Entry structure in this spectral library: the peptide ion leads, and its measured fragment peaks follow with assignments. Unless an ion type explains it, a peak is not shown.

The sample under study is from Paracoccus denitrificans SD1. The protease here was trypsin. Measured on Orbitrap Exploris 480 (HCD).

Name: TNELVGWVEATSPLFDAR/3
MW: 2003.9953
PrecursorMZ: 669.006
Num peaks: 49
159.077 5 int DA-CO
159.092 33 imm W
175.119 7 y1
183.149 9 int PL-CO
187.071 9 int DA
199.072 4 b2-NH3
201.123 5 int VE-CO
211.144 5 int PL
216.097 26 b2
229.117 12 int VE
243.133 5 int EL
246.156 50 y2
300.155 13 int VEA
328.114 6 b3-NH3
343.175 12 y3-H2O
345.140 31 b3
357.178 7 int NEL
359.698 26 y6^2+
361.185 5 y3
403.215 4 y7^2+
441.198 9 b4-NH3
458.224 17 b4
472.217 7 int GWVE
473.239 6 int PLFD
508.253 20 y4
539.282 4 b5-H2O
540.271 5 b5-NH3
557.293 12 b5
597.290 4 b6-NH3
614.312 8 b6
621.337 13 y5
701.362 5 y6-NH3
718.388 100 y6
772.403 5 a7
782.380 5 b7-H2O
783.369 8 b7-NH3
800.395 16 b7
805.419 41 y7
822.429 5 y15-NH3^2+
882.436 5 b8-NH3
886.949 4 y16-NH3^2+
899.461 8 b8
906.467 43 y8
959.495 8 y9-H2O
977.506 28 y9
1088.537 11 y10-H2O
1106.549 28 y10
1187.600 4 y11-H2O
1205.614 5 y11
Reliability: 99%

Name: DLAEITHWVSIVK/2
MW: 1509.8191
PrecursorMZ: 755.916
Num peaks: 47
110.072 10 imm H
129.102 31 y1-H2O
130.086 28 y1-NH3
147.113 63 y1
185.128 5 int LA
201.087 31 int AE
201.123 100 a2
215.139 6 int IT
229.118 92 b2
246.181 51 y2
300.155 59 b3
314.171 11 int LAE
359.267 6 y3
401.202 9 a4
425.193 5 int THW
429.198 66 b4
434.757 9 y7^2+
446.297 31 y4
485.282 7 y8^2+
524.265 7 int THWV
541.822 14 y9^2+
545.366 19 y5
597.341 10 y10-H2O^2+
606.341 20 y10^2+
641.861 43 y11^2+
643.328 7 b6
698.404 14 y12^2+
731.444 33 y6
746.906 10 p-H2O^2+
747.404 11 p-NH3^2+
752.389 6 a7
762.380 8 b7-H2O
780.388 15 b7
868.503 40 y7
938.474 5 a8
966.469 23 b8
969.550 65 y8
1037.545 6 a9
1065.538 27 b9
1082.636 37 y9
1134.558 27 b10-H2O
1152.568 29 b10
1211.680 29 y10
1247.639 31 b11-H2O
1265.658 13 b11
1282.714 28 y11
1364.727 12 b12
Reliability: 99%